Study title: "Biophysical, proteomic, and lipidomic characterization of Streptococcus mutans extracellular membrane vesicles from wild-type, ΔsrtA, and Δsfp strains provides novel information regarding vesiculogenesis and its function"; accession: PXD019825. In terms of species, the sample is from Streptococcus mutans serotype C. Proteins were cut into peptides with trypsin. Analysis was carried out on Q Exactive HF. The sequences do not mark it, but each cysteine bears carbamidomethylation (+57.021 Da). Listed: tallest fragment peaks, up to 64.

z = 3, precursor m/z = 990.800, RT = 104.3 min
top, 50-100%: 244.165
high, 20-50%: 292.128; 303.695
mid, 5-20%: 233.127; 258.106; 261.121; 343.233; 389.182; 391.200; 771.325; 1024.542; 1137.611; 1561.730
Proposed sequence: SLNEFNNSQSEYYQELYQYNIVPK (about even, 60%); or none of these (about even, 40%)
Peaks accounted for:
| m/z | ion |
|---|---|
| 244.165 | y2+ |
| 258.106 | internal QE |
| 292.128 | internal YQ |
| 343.233 | y3+ |
| 391.200 | internal YNI |
| 1024.542 | y8+ |
| 1137.611 | y9+ |